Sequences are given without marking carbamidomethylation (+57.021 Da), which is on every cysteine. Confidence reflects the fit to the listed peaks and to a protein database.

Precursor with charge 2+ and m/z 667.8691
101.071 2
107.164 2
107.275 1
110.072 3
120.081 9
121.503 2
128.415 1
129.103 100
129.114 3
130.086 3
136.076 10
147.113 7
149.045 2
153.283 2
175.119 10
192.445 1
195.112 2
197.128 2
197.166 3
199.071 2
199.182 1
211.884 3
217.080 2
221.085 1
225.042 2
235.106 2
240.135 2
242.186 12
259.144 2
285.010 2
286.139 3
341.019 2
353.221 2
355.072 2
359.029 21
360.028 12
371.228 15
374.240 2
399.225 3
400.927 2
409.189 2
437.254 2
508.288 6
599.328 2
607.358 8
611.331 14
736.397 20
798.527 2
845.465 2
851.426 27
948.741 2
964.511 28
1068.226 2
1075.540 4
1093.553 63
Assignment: LKELDEVAYVR
Confidence: 99%
Not ruled out: none in contention
PTMs: none
Elemental formula: C60H99N15O19
Calculated mass: 1333.7242 Da
Cleavages seen: 9 of 10
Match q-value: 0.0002
Protein match: Transcriptional repressor NrdR (nrdR, Q182X3)
Position in protein: 115-125
Measured neutral mass: 1333.724 Da
Residues whose order the peaks leave open: Y9-V10
What each peak is:
129.114 → immonium R
136.076 → immonium Y
175.119 → y1
235.106 → int(AY)
242.186 → b2
353.221 → b3-H2O
371.228 → b3
437.254 → y3
508.288 → y4
607.358 → y5
611.331 → y10²⁺
736.397 → y6
851.426 → y7
964.511 → y8
1075.540 → y9-H2O
1093.553 → y9

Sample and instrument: This one is from Clostridioides difficile 630. Conditions of this sample: strain: 630; material: spores; extract: total spore proteins, urea 8 M. The protein sample was treated with trypsin for digestion. The measurements used Q Exactive HF as the mass spectrometer and HCD for fragmentation.